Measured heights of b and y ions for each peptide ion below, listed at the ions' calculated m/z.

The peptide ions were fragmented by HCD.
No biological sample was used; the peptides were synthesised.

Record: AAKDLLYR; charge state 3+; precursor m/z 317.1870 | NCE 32
143.081|6 <b2>
175.119|63 <y1>
271.176|3 <b3>
338.182|100 <y2>
340.192|3 <y5 2+>
386.203|26 <b4>
404.240|1 <y6 2+>
451.266|25 <y3>
499.287|10 <b5>
564.350|18 <y4>
679.377|35 <y5>

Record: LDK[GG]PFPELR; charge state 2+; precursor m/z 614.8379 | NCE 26
175.119|3 <y1>
229.118|1 <b2>
288.203|6 <y2>
417.246|1 <y3>
471.256|43 <b3>
500.782|38 <y7 2+>
514.298|13 <y4>
558.296|10 <y8 2+>
661.367|5 <y5>
715.377|5 <b5>
758.420|100 <y6>
941.473|2 <b7>
1000.557|4 <y7>
1054.557|1 <b8>
1115.584|2 <y8>

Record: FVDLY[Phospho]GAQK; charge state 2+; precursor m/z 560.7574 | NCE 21
147.113|2 <y1>
247.144|36 <b2>
362.171|13 <b3>
403.230|5 <y4>
437.689|4 <y7 2+>
475.255|3 <b4>
487.223|4 <y8 2+>
646.260|15 <y5>
718.285|3 <b5>
759.344|11 <y6>
874.371|100 <y7>
973.439|5 <y8>
974.402|3 <b8>

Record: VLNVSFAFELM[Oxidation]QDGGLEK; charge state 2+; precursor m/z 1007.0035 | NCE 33
147.113|4 <y1>
213.160|15 <b2>
276.155|3 <y2>
327.203|36 <b3>
426.271|5 <b4>
446.261|3 <y4>
503.282|13 <y5>
513.303|1 <b5>
618.309|7 <y6>
731.409|1 <b7>
746.368|6 <y7>
893.403|9 <y8>
1006.487|8 <y9>
1007.520|100 <b9>
1135.530|9 <y10>
1282.598|11 <y11>
1353.635|8 <y12>
1500.704|4 <y13>
1587.736|6 <y14>

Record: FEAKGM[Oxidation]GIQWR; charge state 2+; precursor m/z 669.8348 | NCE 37
175.119|34 <y1>
277.118|100 <b2>
348.155|14 <b3>
361.198|17 <y2>
489.257|26 <y3>
496.261|34 <y8 2+>
531.779|23 <y9 2+>
533.272|9 <b5>
602.341|9 <y4>
659.362|66 <y5>
806.398|14 <y6>
863.419|74 <y7>
991.514|9 <y8>
1062.551|14 <y9>

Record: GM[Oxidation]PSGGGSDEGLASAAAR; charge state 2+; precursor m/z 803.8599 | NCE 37
175.119|26 <y1>
205.064|39 <b2>
246.156|11 <y2>
317.193|15 <y3>
388.230|16 <y4>
389.149|3 <b4>
446.170|3 <b5>
475.262|38 <y5>
503.192|2 <b6>
546.299|54 <y6>
560.213|2 <b7>
609.789|3 <y14 2+>
653.305|4 <y15 2+>
659.383|17 <y7>
701.831|65 <y16 2+>
716.405|90 <y8>
845.448|70 <y9>
960.474|33 <y10>
1047.506|28 <y11>
1104.528|32 <y12>
1161.549|39 <y13>
1218.571|100 <y14>
1305.603|71 <y15>
1402.656|63 <y16>

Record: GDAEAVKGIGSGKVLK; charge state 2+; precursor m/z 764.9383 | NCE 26
147.113|41 <y1>
260.197|35 <y2>
359.265|16 <y3>
373.135|18 <b4>
444.173|35 <b5>
493.821|15 <y10 2+>
543.241|59 <b6>
578.874|16 <y12 2+>
635.344|59 <b14 2+>
678.914|100 <y14 2+>
688.435|33 <y7>
691.886|67 <b15 2+>
841.441|42 <b9>
858.541|82 <y9>
985.495|16 <b11>
986.636|58 <y10>
1085.704|20 <y11>
1269.680|20 <b14>

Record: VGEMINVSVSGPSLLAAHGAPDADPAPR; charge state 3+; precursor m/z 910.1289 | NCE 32
157.097|4 <b2>
175.119|2 <y1>
272.172|3 <y2>
286.140|19 <b3>
417.180|11 <b4>
440.262|100 <y4>
530.264|3 <b5>
552.265|2 <y11 2+>
626.326|9 <y6>
644.307|4 <b6>
743.376|4 <b7>
828.429|4 <y17 2+>
838.405|9 <y8>
856.939|6 <y18 2+>
900.455|10 <y19 2+>
909.442|3 <y9>
910.472|5 <b19 2+>
949.990|4 <y20 2+>
966.464|13 <y10>
993.506|16 <y21 2+>
994.517|6 <b21 2+>
1043.040|5 <y22 2+>
1100.061|6 <y23 2+>
1103.523|11 <y11>
1156.603|2 <y24 2+>
1174.560|7 <y12>
1245.597|7 <y13>
1358.681|4 <y14>
1799.903|1 <y19>

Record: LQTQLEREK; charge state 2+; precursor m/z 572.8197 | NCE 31
147.113|10 <y1>
242.150|37 <b2>
343.198|6 <b3>
432.257|9 <y3>
452.248|15 <y7 2+>
516.278|16 <y8 2+>
561.299|13 <y4>
674.383|19 <y5>
802.442|19 <y6>
903.489|100 <y7>
998.527|3 <b8>

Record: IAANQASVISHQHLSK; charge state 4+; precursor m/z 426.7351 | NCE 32
147.113|39 <y1>
185.128|93 <b2>
234.145|100 <y2>
256.166|37 <b3>
347.229|23 <y3>
370.208|51 <b4>
375.206|52 <y6 2+>
418.722|77 <y7 2+>
453.237|10 <b13 3+>
475.264|73 <y8 2+>
484.288|44 <y4>
498.267|60 <b5>
524.799|21 <y9 2+>
568.315|45 <y10 2+>
569.304|25 <b6>
603.833|14 <y11 2+>
612.346|41 <y5>
749.405|37 <y6>
836.437|99 <y7>
949.521|45 <y8>
1048.590|10 <y9>